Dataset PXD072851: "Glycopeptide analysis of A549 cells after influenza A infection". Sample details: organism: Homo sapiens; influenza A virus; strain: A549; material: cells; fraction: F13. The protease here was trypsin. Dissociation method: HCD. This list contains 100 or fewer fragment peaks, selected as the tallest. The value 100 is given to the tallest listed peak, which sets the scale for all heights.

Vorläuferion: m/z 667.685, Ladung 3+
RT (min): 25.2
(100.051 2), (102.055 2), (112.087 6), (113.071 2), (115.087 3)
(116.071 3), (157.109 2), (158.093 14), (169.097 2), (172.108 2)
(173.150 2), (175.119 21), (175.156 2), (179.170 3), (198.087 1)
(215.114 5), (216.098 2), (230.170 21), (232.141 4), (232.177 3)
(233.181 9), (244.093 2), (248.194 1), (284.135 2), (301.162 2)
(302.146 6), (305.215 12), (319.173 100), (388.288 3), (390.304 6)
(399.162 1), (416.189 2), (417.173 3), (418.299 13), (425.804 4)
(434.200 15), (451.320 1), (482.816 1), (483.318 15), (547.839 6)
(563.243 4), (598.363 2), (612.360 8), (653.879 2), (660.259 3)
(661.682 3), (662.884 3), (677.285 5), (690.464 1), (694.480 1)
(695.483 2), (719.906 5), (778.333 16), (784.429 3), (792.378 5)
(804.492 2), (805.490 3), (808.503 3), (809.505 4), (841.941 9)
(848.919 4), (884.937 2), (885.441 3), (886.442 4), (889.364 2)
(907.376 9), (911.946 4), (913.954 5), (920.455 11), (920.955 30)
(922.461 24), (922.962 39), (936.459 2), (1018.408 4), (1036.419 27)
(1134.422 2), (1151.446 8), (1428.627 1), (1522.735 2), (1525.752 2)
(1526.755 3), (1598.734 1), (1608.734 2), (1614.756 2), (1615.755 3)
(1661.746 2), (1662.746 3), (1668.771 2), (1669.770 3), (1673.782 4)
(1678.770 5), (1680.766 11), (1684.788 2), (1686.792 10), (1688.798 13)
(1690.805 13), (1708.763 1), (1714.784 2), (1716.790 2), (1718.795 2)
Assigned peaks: 175.119 y1 | 232.141 y2 | 319.173 y3 | 434.200 y4 | 563.243 y5 | 677.285 y6 | 778.333 y7 | 907.376 y8 | 1036.419 y9 | 1151.446 y10 | 792.378 y11²⁺ | 418.299 b1 | 425.804 b2²⁺ | 483.318 b3²⁺ | 547.839 b4²⁺ | 612.360 b5²⁺ | 662.884 b6²⁺ | 719.906 b7²⁺ | 784.429 b8²⁺ | 841.941 b9²⁺ | 157.109 y1-H2O | 158.093 y1-NH3 | 215.114 y2-NH3 | 301.162 y3-H2O | 302.146 y3-NH3 | 416.189 y4-H2O | 417.173 y4-NH3 | 660.259 y6-NH3 | 889.364 y8-H2O | 1018.408 y9-H2O | 1134.422 y10-NH3 | 653.879 b6-H2O²⁺ | 390.304 a1 | 661.682 prec-H2O³⁺ | 198.087 internal TN-H2O | 216.098 internal TN | 244.093 internal NE | 102.055 imm(E) | 112.087 imm(R-NH3) | 305.215 cleaved tag
Best hit: [TMTpro]-LK[TMTpro]DEETNEDSGR, 99%
Mods: a TMTpro tag on the N-terminus and a TMTpro tag on K2
Matched intensity: 55%
Bonds covered: 11 of 11
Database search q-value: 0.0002
Taxon: Homo sapiens
Measured neutral mass: 2000.033 Da
Order not fixed by the main ion series: none